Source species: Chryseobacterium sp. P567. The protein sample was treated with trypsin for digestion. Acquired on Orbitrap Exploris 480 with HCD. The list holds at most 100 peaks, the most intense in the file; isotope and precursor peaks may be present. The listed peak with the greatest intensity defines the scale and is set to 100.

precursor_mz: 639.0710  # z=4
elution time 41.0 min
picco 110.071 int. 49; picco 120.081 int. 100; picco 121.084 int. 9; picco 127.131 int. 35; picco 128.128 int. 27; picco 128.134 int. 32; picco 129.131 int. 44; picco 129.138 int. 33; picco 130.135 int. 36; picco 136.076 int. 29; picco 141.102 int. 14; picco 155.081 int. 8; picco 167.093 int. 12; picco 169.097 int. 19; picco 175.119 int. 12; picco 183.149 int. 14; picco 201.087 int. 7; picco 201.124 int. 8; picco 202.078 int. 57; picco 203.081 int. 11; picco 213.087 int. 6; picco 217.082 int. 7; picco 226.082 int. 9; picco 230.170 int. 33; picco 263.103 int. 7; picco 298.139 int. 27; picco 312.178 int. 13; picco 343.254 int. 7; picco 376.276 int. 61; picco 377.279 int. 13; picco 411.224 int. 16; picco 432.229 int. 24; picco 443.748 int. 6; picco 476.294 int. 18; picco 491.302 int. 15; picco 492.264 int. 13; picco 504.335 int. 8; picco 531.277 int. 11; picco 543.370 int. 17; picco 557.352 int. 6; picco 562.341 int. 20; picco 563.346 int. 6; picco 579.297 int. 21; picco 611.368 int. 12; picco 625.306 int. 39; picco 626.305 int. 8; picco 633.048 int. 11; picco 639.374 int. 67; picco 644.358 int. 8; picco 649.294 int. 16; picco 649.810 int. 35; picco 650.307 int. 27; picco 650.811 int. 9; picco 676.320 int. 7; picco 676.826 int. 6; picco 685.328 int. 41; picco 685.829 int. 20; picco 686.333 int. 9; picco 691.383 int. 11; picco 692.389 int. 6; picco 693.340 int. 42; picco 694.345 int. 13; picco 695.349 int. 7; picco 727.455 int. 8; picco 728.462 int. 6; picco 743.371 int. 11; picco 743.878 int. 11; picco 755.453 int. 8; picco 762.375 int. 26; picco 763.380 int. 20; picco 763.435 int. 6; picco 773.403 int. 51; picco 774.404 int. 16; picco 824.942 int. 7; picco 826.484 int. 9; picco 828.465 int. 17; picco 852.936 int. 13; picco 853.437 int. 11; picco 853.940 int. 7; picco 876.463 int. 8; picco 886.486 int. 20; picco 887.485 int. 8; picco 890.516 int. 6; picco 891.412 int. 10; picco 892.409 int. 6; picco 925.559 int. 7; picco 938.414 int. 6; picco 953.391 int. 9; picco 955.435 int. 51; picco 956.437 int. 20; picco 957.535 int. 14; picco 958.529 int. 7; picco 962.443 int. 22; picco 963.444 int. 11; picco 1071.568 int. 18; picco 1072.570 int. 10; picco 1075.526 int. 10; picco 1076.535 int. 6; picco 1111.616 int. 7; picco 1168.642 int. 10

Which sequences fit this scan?
[TMT6plex]-SDFNFDLPAELLAEHPSEHR
ID confidence: 0.99

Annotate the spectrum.
110.071	immonium H
120.081	immonium F
121.084	immonium F 13C
127.131	tag reporter
128.128	tag reporter
128.134	tag reporter
129.131	tag reporter
129.138	tag reporter
130.135	tag reporter
175.119	y(1)
230.170	cleaved tag
298.139	internal PAE
312.178	y(2)
411.224	internal LPAE
432.229	b(2)
579.297	b(3)
625.306	y(5)
626.305	y(5) 13C
676.320	b(4)-NH3
693.340	b(4)
694.345	b(4) 13C
695.349	b(4) 13C2
743.371	y(13)^2
743.878	y(13)^2 13C
891.412	y(7)
892.409	y(7) 13C
938.414	b(6)-NH3
955.435	b(6)
956.437	b(6) 13C
962.443	y(8)
963.444	y(8) 13C
1075.526	y(9)
1076.535	y(9) 13C